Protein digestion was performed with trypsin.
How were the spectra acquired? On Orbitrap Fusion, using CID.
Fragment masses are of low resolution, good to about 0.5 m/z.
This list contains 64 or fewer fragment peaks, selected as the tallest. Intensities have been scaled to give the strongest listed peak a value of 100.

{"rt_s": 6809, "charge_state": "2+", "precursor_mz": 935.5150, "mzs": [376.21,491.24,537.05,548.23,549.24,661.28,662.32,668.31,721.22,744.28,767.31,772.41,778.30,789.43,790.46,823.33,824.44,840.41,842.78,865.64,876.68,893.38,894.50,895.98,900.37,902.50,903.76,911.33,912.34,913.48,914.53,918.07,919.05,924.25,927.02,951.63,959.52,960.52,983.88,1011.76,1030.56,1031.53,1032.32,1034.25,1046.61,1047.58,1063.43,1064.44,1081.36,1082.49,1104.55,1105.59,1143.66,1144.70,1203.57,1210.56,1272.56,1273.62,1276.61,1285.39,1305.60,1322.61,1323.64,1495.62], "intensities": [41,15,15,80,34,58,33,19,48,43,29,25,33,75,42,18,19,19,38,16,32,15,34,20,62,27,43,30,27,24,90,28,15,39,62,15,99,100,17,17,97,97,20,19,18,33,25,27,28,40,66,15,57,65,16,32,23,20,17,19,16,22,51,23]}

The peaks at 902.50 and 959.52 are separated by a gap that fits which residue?
They sit 57.02 apart, and that matches glycine (G) (residue mass 57.02).

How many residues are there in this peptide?
Number of residues: 17.

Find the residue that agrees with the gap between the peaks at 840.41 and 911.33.
Peak-to-peak difference 70.92; matches alanine (A), residue mass 71.04.

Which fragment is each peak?
959.52 y7, 1030.56 y8, 548.23 y3, 789.43 y5, 661.28 y4, 1143.66 y9, 721.22 y12^2, 790.46 y5+i, 376.21 y1, 549.24 y3+i, 662.32 y4+i, 911.33 b10, 902.50 y6, 772.41 y5-17, 1063.43 b12-18, 1272.56 y10, 1322.61 b14, 1273.62 y10+i, 840.41 b9, 1305.60 b14-17, 893.38 b10-18, 491.24 y2

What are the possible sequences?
{"VSEGGPAEIAGLQIGDK[TMT6plex]": "very strong"}

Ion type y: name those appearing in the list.
y1, y2, y3, y4, y5, y6, y7, y8, y9, y10 and y12.

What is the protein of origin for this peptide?
Tax1-binding protein 3 (TAX1BP3, O14907), residues 60 to 76.